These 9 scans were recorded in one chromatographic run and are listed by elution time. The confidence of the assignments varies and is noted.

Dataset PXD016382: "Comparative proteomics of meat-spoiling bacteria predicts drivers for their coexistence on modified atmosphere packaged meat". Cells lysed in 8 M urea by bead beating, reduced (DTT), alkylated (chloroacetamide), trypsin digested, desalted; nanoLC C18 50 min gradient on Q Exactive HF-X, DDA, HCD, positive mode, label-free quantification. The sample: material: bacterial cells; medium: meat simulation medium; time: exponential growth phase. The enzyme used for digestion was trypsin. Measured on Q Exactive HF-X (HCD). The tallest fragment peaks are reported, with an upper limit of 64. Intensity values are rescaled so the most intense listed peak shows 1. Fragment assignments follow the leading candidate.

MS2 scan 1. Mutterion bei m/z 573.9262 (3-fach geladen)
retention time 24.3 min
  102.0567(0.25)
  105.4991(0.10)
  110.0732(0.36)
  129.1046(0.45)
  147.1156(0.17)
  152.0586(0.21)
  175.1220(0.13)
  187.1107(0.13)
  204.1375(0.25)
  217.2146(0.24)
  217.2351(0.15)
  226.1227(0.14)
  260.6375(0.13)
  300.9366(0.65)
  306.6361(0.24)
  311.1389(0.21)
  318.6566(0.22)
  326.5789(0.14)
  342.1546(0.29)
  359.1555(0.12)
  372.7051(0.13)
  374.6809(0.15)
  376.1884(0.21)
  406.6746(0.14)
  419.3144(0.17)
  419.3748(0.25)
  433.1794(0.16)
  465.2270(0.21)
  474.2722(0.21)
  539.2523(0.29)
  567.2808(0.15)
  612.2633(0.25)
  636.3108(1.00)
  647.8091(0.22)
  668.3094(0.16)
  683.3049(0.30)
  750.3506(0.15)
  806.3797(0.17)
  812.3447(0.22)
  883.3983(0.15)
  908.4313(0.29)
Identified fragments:
147.1156,y(1)
204.1375,y(2)
376.1884,y(4)
539.2523,y(5)
636.3108,y(6)
318.6566,y(6)++
750.3506,y(7)
908.4313,y(9)
465.2270,b(4)
612.2633,b(5)
306.6361,b(5)++
683.3049,b(6)
342.1546,b(6)++
812.3447,b(7)
406.6746,b(7)++
129.1046,y(1)-H2O
187.1107,y(2)-NH3
359.1555,y(4)-NH3
433.1794,PYGD internal
102.0567,Imm-E
110.0732,Imm-H
Ranking:
- AHQQM[+15.9949]AEASNPYGDGK (confident, 99%)

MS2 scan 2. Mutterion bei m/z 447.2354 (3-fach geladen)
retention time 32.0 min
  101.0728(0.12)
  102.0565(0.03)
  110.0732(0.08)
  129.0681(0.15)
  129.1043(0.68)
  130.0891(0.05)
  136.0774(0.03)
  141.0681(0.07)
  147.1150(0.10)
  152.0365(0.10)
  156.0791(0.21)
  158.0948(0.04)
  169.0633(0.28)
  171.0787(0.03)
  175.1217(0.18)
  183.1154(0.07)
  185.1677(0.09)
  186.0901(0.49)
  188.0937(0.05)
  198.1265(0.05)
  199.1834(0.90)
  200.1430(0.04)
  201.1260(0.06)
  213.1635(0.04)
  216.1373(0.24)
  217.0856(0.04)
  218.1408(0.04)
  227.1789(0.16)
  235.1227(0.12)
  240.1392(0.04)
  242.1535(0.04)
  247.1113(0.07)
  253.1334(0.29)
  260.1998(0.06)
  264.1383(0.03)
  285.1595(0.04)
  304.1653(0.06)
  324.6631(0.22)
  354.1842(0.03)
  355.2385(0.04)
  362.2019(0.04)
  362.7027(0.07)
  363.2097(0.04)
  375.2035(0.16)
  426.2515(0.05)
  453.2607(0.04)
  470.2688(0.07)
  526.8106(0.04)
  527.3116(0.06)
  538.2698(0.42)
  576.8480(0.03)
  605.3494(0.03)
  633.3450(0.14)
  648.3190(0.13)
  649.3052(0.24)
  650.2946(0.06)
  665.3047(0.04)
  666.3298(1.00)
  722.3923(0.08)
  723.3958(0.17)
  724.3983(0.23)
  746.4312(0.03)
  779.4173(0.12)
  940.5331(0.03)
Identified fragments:
175.1217,y(1)
304.1653,y(2)
375.2035,y(3)
538.2698,y(4)
666.3298,y(5)
158.0948,y(1)-NH3
648.3190,y(5)-H2O
649.3052,y(5)-NH3
324.6631,y(5)-H2O++
101.0728,Imm-Q
102.0565,Imm-E
110.0732,Imm-H
136.0774,Imm-Y
Ranking:
- KYIHMQYAER at M+1 (likely, 75%)

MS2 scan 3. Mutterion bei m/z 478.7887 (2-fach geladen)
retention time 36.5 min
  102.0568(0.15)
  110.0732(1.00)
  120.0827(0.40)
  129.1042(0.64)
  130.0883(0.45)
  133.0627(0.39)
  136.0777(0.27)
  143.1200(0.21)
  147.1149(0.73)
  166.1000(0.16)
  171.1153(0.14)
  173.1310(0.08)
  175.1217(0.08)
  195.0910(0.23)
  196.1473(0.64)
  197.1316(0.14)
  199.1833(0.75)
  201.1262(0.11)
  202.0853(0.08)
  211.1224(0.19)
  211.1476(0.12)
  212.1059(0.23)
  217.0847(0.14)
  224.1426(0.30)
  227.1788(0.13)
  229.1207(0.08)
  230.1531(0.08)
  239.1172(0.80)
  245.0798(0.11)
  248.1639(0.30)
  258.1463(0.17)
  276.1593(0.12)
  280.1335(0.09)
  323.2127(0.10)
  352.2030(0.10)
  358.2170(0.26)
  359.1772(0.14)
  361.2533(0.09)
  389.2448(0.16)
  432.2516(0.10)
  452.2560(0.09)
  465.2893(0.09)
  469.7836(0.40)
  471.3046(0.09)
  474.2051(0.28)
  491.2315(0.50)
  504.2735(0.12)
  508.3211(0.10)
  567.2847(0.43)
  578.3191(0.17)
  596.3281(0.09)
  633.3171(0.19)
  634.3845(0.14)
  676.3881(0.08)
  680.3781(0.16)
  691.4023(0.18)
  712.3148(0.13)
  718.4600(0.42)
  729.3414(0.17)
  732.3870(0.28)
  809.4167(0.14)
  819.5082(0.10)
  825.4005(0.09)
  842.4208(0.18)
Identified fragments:
147.1149,y(1)
248.1639,y(2)
361.2533,y(3)
508.3211,y(4)
718.4600,y(6)
819.5082,y(7)
239.1172,b(2)
596.3281,b(5)
129.1042,y(1)-H2O
130.0883,y(1)-NH3
230.1531,y(2)-H2O
578.3191,b(5)-H2O
691.4023,b(6)-H2O
211.1224,a(2)
469.7836,prec-H2O++
358.2170,PLF internal
471.3046,PLFI internal
110.0732,Imm-H
120.0827,Imm-F
Ranking:
- HTPLFITK (confident, 99%)

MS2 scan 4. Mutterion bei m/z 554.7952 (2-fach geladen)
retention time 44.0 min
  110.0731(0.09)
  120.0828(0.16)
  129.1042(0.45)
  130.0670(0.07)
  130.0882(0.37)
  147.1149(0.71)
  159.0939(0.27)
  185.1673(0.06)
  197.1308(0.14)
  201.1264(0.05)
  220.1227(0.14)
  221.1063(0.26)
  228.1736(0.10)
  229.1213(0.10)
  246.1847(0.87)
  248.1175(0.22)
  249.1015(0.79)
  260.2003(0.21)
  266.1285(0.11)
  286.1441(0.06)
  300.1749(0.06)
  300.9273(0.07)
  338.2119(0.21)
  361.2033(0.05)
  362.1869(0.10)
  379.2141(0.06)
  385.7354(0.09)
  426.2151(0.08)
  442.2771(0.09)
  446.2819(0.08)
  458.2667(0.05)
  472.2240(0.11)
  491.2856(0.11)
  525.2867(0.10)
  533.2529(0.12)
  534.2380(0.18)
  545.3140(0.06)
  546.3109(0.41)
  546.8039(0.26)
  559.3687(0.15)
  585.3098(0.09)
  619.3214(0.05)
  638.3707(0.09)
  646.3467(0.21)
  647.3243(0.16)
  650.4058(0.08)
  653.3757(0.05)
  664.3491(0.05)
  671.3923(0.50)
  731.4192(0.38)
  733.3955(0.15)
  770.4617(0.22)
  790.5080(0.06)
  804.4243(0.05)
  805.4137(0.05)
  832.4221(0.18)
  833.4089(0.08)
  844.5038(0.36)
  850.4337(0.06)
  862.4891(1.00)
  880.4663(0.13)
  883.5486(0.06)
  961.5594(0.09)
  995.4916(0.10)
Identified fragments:
545.3140,y(5)
733.3955,y(7)
880.4663,y(8)
995.4916,y(9)
229.1213,b(2)
201.1264,a(2)
120.0828,Imm-F
Ranking:
- IDFSTGDVVR (probable, 90%)
Probably mixed in: QHIGDLWIK [z=2] - y(1) 147.1149, y(2) 260.2003, b(2) 266.1285, b(3) 379.2141, y(3) 446.2819, y(4) 559.3687, b(6) 664.3491, y(6) 731.4192, y(7) 844.5038, b(7) 850.4337

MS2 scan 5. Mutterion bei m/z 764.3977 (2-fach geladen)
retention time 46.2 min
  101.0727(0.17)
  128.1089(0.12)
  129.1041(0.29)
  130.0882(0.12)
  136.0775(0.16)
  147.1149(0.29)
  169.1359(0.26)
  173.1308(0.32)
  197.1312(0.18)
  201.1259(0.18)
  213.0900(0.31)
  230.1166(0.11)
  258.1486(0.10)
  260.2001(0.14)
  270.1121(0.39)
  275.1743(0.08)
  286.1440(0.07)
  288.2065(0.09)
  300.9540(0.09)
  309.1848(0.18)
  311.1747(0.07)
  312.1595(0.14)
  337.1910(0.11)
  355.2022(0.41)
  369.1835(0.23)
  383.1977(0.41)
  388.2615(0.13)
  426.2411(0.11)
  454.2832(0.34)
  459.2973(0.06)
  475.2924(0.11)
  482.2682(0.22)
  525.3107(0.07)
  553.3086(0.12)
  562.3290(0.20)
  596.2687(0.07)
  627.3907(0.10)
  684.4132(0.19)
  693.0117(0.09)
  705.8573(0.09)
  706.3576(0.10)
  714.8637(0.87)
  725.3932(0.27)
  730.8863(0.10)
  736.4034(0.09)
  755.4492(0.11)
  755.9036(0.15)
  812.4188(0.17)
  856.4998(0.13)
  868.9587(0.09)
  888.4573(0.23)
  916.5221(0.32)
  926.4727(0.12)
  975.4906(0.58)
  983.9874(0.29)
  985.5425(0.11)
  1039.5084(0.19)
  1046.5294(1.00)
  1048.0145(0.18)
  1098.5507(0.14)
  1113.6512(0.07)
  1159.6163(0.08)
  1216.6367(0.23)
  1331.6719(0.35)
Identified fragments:
147.1149,y(1)
260.2001,y(2)
388.2615,y(3)
475.2924,y(4)
562.3290,y(5)
725.3932,y(6)
888.4573,y(7)
975.4906,y(8)
1046.5294,y(9)
1159.6163,y(10)
1216.6367,y(11)
1331.6719,y(12)
714.8637,y(13)++
197.1312,b(2)
312.1595,b(3)
369.1835,b(4)
482.2682,b(5)
553.3086,b(6)
129.1041,y(1)-H2O
130.0882,y(1)-NH3
705.8573,y(13)-H2O++
706.3576,y(13)-NH3++
169.1359,a(2)
525.3107,a(6)
213.0900,PD internal
270.1121,PDG internal
286.1440,DGI internal
383.1977,PDGI internal
101.0727,Imm-Q
136.0775,Imm-Y
Ranking:
- VPDGIASYYSSQIK (confident, 99%)

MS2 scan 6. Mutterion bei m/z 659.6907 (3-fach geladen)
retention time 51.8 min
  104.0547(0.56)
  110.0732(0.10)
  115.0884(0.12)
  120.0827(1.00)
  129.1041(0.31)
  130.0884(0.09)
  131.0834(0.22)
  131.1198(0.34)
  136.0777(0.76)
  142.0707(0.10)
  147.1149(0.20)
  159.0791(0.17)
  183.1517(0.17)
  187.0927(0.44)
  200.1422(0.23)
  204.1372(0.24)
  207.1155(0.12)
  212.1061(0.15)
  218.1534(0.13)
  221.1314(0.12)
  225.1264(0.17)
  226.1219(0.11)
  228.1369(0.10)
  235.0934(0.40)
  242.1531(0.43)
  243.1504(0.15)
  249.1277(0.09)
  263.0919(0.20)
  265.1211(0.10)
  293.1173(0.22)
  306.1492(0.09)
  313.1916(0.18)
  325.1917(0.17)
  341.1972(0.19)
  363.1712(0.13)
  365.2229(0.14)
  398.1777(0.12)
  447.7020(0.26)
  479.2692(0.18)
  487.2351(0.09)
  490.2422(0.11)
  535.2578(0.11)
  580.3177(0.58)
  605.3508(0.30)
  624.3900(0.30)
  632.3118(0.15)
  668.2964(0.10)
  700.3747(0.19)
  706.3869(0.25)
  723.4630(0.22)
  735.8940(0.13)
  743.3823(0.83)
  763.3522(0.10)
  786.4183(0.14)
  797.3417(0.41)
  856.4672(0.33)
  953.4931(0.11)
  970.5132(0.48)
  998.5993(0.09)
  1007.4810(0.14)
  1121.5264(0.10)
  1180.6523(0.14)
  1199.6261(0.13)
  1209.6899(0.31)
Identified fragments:
147.1149,y(1)
204.1372,y(2)
341.1972,y(3)
624.3900,y(6)
723.4630,y(7)
998.5993,y(9)
1209.6899,y(11)
605.3508,y(11)++
242.1531,b(2)
313.1916,b(3)
129.1041,y(1)-H2O
130.0884,y(1)-NH3
225.1264,b(2)-NH3
363.1712,QAY internal
398.1777,AYY internal
487.2351,PNFQ internal
110.0732,Imm-H
120.0827,Imm-F
136.0777,Imm-Y
Ranking:
- LQAYYEPNFQVGLLHGK (confident, 99%)
Probably mixed in: MMNKYEPLNLYTNFAK [z=3] - y(2) 218.1534, b(2) 263.0919, y(3) 365.2229, y(4) 479.2692, y(5) 580.3177, b(5) 668.2964, y(6) 743.3823, b(6) 797.3417, y(7) 856.4672, y(8) 970.5132, b(8) 1007.4810, b(9) 1121.5264, y(10) 1180.6523

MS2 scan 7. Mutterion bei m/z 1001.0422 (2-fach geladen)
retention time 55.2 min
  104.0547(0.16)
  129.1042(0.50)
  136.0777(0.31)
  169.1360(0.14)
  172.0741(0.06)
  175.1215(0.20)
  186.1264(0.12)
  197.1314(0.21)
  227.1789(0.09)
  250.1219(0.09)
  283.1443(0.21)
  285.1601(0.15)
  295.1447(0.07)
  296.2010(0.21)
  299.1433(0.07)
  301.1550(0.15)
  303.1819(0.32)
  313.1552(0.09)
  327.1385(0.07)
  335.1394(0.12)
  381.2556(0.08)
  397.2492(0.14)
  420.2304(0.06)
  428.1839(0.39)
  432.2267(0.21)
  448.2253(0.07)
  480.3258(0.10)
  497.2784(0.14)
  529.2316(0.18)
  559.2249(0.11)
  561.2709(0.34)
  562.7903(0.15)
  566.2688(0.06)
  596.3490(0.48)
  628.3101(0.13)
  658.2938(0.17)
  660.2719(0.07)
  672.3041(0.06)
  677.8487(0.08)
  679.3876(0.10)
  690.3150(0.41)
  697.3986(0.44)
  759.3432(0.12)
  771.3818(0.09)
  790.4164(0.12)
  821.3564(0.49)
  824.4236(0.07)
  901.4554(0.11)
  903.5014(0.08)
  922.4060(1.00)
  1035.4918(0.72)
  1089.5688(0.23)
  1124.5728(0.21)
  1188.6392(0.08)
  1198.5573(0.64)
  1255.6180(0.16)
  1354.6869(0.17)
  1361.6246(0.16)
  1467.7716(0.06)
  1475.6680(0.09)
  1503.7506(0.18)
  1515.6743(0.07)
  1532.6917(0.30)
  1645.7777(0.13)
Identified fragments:
175.1215,y(1)
790.4164,y(7)
903.5014,y(8)
1089.5688,y(10)
1188.6392,y(11)
1503.7506,y(14)
227.1789,b(2)
381.2556,b(4)-H2O
480.3258,b(5)-H2O
Ranking:
- LLATVGEEVGELGSEQLTR (probable, 90%)
Probably mixed in: DGKPVVTPSQDMVLGNYYLTMEEEQR [z=3] - b(3) 301.1550, y(2) 303.1819, y(3) 432.2267, b(5) 497.2784, y(4) 561.2709, b(6) 596.3490, y(5) 690.3150, b(7) 697.3986, y(6) 821.3564, y(7) 922.4060, y(8) 1035.4918, b(11) 1124.5728, y(9) 1198.5573, b(12) 1255.6180, b(13) 1354.6869, y(10) 1361.6246, b(14) 1467.7716, y(11) 1475.6680, y(12) 1532.6917, y(13) 1645.7777

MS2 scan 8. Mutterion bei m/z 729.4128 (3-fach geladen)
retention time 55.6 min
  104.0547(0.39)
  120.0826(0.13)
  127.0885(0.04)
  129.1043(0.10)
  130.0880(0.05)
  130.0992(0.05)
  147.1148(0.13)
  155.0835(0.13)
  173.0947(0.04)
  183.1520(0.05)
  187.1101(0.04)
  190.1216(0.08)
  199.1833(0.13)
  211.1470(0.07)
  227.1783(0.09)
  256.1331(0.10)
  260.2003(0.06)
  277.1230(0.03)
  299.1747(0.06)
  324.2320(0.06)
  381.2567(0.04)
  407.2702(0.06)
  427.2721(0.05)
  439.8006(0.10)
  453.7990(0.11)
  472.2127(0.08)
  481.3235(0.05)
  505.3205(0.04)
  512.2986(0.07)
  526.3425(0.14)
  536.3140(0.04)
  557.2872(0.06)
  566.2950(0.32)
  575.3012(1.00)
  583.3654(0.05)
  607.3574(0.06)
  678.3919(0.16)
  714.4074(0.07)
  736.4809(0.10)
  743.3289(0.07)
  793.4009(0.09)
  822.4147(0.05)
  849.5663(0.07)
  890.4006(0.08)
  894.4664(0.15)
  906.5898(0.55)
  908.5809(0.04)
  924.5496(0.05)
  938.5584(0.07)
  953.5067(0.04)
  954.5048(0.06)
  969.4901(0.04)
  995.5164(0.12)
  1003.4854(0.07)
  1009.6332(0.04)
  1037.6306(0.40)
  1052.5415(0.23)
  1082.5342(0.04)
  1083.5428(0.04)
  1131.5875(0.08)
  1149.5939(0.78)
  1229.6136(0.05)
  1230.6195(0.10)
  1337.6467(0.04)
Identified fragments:
147.1148,y(1)
260.2003,y(2)
407.2702,y(3)
536.3140,y(4)
607.3574,y(5)
678.3919,y(6)
894.4664,y(8)
995.5164,y(9)
1052.5415,y(10)
1149.5939,y(11)
575.3012,y(11)++
1337.6467,y(13)
299.1747,b(3)
427.2721,b(4)
526.3425,b(5)
736.4809,b(7)
849.5663,b(8)
906.5898,b(9)
453.7990,b(9)++
1037.6306,b(10)
129.1043,y(1)-H2O
130.0880,y(1)-NH3
1131.5875,y(11)-H2O
566.2950,y(11)-H2O++
1009.6332,a(10)
127.0885,PG-CO internal
155.0835,PG internal
183.1520,PL-CO internal
199.1833,LL-CO internal
211.1470,PL internal
227.1783,LL internal
256.1331,PGT internal
277.1230,EF internal
324.2320,PLL internal
381.2567,PLLG internal
472.2127,PGTTD internal
512.2986,PLLGM internal
104.0547,Imm-M
120.0826,Imm-F
Ranking:
- IGQKVPLLGMPGTTDAAEFIK (confident, 99%)

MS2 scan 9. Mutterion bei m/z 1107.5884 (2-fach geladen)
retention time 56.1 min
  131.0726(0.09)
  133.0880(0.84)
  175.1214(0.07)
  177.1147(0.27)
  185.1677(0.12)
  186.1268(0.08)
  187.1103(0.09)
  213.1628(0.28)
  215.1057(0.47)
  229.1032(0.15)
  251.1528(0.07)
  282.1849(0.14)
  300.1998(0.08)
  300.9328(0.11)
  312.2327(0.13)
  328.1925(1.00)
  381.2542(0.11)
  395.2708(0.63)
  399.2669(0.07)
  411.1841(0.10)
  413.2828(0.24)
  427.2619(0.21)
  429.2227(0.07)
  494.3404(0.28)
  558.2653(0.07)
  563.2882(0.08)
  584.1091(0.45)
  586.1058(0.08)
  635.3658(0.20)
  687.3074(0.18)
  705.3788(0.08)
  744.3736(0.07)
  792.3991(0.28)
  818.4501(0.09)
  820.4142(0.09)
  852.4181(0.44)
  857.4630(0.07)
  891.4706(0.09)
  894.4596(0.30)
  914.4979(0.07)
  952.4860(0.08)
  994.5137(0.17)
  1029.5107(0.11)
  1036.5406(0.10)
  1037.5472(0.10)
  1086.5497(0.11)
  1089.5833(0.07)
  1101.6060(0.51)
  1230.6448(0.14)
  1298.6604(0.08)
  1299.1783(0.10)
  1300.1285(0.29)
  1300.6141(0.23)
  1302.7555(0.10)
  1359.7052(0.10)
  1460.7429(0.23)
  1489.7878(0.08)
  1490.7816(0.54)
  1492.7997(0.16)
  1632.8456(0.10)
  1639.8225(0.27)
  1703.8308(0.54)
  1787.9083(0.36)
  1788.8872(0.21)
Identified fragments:
563.2882,y(6)
818.4501,y(9)
1101.6060,y(12)
1230.6448,y(13)
1359.7052,y(14)
1460.7429,y(15)
1787.9083,y(18)
894.4596,y(18)++
215.1057,b(2)
328.1925,b(3)
427.2619,b(4)
187.1103,a(2)
300.1998,a(3)
399.2669,a(4)
312.2327,VIV internal
429.2227,PMVT internal
558.2653,PMVTE internal
687.3074,PMVTEE internal
Ranking:
- DVIVPMVTEEPSVIAASSNGAK (probable, 90%)